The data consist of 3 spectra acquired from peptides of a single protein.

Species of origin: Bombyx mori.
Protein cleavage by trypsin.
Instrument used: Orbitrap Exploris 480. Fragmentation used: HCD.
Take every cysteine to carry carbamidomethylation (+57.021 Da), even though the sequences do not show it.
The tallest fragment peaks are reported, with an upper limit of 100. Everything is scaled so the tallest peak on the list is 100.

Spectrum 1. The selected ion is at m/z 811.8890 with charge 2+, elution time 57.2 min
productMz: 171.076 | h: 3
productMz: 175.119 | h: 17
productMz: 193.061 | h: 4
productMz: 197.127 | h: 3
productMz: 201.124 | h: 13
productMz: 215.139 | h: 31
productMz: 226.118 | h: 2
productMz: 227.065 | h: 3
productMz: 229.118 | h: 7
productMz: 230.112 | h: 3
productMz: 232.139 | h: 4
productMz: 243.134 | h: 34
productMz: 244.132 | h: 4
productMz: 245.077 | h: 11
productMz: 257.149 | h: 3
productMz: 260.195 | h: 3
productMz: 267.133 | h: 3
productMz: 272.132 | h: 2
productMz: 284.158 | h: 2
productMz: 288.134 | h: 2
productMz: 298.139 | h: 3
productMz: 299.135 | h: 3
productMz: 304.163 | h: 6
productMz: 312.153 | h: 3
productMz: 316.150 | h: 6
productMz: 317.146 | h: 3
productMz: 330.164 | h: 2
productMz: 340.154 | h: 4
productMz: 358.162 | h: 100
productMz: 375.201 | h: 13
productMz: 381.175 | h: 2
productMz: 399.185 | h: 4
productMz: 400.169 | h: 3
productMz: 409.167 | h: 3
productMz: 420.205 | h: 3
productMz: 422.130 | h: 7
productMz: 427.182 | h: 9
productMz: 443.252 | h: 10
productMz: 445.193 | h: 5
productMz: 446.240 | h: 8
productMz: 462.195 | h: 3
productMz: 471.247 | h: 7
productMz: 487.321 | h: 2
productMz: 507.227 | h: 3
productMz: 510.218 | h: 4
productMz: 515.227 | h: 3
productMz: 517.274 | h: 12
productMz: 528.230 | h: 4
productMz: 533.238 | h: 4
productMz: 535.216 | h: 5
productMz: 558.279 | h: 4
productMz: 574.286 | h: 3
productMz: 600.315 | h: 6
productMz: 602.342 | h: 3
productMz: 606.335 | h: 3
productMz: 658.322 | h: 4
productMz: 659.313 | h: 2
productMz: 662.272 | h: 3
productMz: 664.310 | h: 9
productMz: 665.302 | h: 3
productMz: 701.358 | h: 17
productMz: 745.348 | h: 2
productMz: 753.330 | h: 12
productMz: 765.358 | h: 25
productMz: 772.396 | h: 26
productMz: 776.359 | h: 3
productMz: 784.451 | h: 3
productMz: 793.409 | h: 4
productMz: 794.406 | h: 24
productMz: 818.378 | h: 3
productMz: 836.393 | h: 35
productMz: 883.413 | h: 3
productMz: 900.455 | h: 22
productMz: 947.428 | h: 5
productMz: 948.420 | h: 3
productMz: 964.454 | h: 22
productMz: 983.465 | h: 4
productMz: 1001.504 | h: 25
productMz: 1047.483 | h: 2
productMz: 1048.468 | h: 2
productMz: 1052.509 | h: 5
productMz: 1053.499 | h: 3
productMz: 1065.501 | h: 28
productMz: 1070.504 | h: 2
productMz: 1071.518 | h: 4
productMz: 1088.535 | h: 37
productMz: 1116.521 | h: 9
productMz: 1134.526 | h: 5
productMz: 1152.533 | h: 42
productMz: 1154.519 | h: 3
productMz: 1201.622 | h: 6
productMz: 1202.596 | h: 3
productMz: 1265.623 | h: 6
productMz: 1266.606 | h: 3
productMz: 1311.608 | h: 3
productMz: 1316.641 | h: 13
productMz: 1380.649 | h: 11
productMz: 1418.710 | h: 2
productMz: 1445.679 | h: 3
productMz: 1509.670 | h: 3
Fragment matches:
175.119 y1
304.163 y2
375.201 y3
446.240 y4
517.274 y5
664.310 y6
765.358 y7
836.393 y8
964.454 y9
1065.501 y10
1152.533 y11
1265.623 y12
1380.649 y13
243.134 b2
358.162 b3
471.247 b4
558.279 b5
600.315 y6-CH4SO
701.358 y7-CH4SO
772.396 y8-CH4SO
818.378 y8-H2O
900.455 y9-CH4SO
947.428 y9-NH3
1001.504 y10-CH4SO
1047.483 y10-H2O
1048.468 y10-NH3
1088.535 y11-CH4SO
1134.526 y11-H2O
1201.622 y12-CH4SO
1316.641 y13-CH4SO
340.154 b3-H2O
215.139 a2
330.164 a3
443.252 a4
201.124 LS internal
227.065 ED-H2O internal
229.118 DL internal
230.112 TQ internal
245.077 ED internal
298.139 DLS-H2O internal
299.135 STQ-H2O internal
316.150 DLS internal
317.146 STQ internal
445.193 EDLS internal
Proposed peptide: IEDLSTQATM[Oxidation]AAAER (prob. 0.99)

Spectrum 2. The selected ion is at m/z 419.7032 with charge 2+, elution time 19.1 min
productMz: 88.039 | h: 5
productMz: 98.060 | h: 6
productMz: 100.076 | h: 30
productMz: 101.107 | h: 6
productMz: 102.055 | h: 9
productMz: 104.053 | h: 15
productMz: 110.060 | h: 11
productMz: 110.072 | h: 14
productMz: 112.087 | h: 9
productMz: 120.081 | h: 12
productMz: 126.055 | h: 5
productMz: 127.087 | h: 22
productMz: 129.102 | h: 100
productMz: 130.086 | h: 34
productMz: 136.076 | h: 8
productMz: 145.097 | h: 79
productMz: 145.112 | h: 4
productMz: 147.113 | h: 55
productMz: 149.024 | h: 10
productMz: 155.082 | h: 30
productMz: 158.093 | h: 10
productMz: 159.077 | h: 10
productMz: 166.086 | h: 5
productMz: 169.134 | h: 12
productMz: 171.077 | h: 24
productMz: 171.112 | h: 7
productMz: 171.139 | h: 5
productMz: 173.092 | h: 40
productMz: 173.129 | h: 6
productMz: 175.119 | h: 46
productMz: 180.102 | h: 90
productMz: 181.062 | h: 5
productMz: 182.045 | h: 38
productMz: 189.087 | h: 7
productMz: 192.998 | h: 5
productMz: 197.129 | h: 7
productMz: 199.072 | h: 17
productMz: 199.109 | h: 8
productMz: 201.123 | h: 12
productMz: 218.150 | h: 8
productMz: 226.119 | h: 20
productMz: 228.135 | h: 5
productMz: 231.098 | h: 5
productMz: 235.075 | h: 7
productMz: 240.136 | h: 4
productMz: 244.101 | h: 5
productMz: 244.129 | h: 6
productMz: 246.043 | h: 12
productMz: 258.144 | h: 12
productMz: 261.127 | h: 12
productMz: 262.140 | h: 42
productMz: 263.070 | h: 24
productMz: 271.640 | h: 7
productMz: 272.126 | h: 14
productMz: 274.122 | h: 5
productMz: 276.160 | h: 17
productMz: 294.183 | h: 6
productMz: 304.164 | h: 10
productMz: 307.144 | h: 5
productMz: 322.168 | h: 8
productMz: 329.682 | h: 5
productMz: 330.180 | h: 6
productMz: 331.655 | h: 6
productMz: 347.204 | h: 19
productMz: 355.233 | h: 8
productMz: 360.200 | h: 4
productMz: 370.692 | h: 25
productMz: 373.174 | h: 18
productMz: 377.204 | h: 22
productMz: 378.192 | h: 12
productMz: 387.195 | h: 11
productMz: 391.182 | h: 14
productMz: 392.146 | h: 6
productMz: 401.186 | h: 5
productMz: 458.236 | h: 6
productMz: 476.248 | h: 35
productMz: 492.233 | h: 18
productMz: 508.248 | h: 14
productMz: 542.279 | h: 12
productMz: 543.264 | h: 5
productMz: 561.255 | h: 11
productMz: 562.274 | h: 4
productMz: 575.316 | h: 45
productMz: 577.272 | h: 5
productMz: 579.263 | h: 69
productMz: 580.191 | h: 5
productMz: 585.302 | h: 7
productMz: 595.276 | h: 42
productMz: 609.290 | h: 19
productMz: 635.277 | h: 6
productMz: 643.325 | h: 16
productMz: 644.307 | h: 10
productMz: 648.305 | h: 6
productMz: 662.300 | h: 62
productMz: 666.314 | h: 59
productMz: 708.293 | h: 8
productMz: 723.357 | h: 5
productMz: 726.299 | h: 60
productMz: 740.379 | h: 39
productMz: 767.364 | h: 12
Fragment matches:
147.113 y1
276.160 y2
377.204 y3
508.248 y4
595.276 y5
666.314 y6
767.364 y7
173.092 b2
244.129 b3
129.102 y1-H2O
130.086 y1-NH3
258.144 y2-H2O
577.272 y5-H2O
648.305 y6-H2O
155.082 b2-H2O
226.119 b3-H2O
145.097 a2
101.107 K immonium
102.055 E immonium
104.053 M immonium
Proposed peptide: ATASMTEK (prob. 0.99)

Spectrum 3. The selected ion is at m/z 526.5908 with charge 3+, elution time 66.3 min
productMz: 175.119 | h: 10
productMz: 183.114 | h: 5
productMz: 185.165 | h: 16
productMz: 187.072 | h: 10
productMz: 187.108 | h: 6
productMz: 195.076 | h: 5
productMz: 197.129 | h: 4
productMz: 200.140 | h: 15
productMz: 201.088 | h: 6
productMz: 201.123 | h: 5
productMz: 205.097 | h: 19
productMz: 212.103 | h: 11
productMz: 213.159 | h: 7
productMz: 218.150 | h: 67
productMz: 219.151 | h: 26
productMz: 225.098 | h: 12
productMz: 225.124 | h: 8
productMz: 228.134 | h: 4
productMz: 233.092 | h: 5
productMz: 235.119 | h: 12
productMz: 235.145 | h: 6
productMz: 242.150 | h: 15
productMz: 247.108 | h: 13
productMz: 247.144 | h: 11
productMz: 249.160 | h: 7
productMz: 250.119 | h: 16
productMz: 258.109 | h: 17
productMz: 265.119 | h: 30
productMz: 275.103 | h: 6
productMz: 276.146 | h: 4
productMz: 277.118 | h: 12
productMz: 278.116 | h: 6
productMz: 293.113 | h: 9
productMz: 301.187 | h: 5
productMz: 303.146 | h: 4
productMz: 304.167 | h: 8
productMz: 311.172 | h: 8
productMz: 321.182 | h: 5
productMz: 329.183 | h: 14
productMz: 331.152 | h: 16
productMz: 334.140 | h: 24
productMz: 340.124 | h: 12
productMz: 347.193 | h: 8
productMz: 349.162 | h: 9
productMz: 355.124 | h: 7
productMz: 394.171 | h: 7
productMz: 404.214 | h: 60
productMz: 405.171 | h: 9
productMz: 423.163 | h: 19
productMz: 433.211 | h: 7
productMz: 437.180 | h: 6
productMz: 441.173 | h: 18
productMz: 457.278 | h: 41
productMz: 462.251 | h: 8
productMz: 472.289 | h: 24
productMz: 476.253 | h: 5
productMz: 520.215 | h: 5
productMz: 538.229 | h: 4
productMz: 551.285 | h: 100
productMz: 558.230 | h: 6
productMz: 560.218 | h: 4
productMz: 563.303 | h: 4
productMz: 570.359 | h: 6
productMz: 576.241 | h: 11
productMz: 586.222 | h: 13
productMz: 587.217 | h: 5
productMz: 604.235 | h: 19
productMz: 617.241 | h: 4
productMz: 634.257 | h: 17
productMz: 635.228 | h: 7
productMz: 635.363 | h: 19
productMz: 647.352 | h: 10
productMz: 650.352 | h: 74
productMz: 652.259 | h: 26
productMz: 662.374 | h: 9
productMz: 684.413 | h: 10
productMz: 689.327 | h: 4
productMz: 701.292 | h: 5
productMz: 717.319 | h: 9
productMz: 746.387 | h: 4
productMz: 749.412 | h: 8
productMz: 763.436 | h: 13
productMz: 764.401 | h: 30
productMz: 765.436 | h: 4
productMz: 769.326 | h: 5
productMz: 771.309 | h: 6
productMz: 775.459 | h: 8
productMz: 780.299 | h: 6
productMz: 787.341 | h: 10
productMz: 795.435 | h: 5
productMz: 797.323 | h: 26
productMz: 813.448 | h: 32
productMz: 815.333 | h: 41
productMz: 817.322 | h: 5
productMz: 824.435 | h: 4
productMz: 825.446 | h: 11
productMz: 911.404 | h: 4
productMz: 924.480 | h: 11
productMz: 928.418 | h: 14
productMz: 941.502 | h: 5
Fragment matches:
218.150 y2
347.193 y3
404.214 y4
551.285 y5
276.146 y5++
650.352 y6
763.436 y7
212.103 b2
349.162 b3
815.333 b7
928.418 b8
200.140 y2-H2O
201.123 y2-NH3
329.183 y3-H2O
195.076 b2-NH3
331.152 b3-H2O
634.257 b6-H2O
797.323 b7-H2O
787.341 a7
258.109 GEA internal
304.167 VFG internal
334.140 FGE internal
340.124 HSD internal
433.211 VFGE internal
437.180 PHSD internal
441.173 HSDT internal
538.229 PHSDT internal
701.292 PHSDTY internal
Proposed peptide: NPHSDTYIVFGEAK (prob. 0.99)

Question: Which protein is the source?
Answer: Nascent polypeptide associated complex protein alpha subunit (732899, Q1HQ81).

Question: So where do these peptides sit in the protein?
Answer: ATASMTEK (10-17), NPHSDTYIVFGEAK (107-120), IEDLSTQATMAAAER (121-135).

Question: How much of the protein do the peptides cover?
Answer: Residues covered: 37; residues in the protein: 211; coverage: 18%.